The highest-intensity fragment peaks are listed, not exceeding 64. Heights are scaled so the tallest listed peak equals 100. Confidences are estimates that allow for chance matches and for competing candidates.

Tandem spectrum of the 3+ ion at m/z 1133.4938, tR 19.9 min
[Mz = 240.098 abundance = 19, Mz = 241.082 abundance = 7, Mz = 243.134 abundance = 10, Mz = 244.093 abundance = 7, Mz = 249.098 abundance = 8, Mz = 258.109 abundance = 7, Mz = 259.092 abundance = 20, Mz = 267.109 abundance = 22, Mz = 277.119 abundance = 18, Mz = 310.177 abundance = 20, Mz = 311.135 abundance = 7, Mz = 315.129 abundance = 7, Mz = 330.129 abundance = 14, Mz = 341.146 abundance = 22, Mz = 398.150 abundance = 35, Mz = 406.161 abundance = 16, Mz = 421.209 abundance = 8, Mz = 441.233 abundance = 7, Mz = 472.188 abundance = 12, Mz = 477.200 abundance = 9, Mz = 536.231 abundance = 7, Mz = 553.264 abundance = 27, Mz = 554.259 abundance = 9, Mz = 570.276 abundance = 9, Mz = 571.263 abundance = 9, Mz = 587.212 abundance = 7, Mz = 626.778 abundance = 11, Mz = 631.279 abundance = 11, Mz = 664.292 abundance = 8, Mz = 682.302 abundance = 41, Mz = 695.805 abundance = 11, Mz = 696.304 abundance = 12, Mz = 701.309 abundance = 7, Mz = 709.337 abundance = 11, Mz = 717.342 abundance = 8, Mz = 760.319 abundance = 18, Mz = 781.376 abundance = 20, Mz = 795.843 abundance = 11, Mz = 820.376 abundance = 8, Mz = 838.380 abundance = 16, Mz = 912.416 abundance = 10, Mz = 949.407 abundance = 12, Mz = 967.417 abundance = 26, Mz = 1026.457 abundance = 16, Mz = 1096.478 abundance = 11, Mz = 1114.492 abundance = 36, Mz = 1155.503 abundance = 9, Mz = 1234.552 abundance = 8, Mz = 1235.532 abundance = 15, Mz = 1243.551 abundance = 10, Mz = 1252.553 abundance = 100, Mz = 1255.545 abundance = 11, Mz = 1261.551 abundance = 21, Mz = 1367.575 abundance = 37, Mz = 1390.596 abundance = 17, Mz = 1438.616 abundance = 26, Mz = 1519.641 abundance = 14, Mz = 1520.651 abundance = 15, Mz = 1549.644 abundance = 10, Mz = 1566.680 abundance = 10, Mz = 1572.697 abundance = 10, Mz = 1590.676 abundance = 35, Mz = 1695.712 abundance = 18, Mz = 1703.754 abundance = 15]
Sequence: EHMPTLEEFFEEAIEQADPENMVENEYK
ID confidence: confident
Modified residues: none; Chemical formula: C148H216N34O54S2; Theoretical neutral mass: 3397.4643 Da; Precursor mass error: -1.4 ppm; Bonds covered: 22 of 27; Source protein: THO complex subunit 1 (THOC1, Q96FV9); Protein positions: 458-485; Precursor neutral mass: 3397.460 Da
Fragment annotation: 240.10 int(EQ-H2O); 241.08 int(EE-H2O); 243.13 int(LE); 244.09 int(EN); 249.10 b2-H2O; 258.11 int(EQ); 259.09 int(EE); 267.11 b2; 277.12 int(EF); 310.18 y2; 315.13 int(QAD); 330.13 int(EEA); 341.15 int(PEN); 398.15 b3; 406.16 int(EEF); 421.21 y3-H2O; 441.23 int(PTLE); 472.19 int(PENM); 477.20 b4-H2O; 536.23 y4-NH3; 553.26 y4; 570.28 int(PTLEE); 626.78 y10²⁺; 631.28 b10²⁺; 664.29 y5-H2O; 682.30 y5; 695.81 b11²⁺; 696.30 b11²⁺+i; 709.34 b6; 717.34 int(PTLEEF); 760.32 b12²⁺; 781.38 y6; 795.84 b13²⁺; 820.38 b7-H2O; 838.38 b7; 912.42 y7; 949.41 b8-H2O; 967.42 b8; 1026.46 y8; 1096.48 b9-H2O; 1114.49 b9; 1155.50 y9; 1234.55 y10-H2O; 1235.53 y10-NH3; 1243.55 b10-H2O; 1252.55 y10; 1261.55 b10; 1367.58 y11; 1390.60 b11; 1438.62 y12; 1519.64 b12; 1520.65 b12+i; 1549.64 y13-NH3; 1566.68 y13; 1572.70 b13-H2O; 1590.68 b13; 1695.71 y14; 1703.75 b14

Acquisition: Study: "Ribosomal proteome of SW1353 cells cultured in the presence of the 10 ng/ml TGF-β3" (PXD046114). Sampled organism(s): Homo sapiens. Experimental condition: strain: SW1353; material: isolated ribosomes (cytoplasmic fraction); treatment: control (medium refresh); time: 3 days; medium: DMEM high glucose with 10% fetal calf serum; extract: sucrose cushion ribosome pellet. Enzymatic digestion was performed using trypsin. For these measurements the instrument was Q Exactive HF.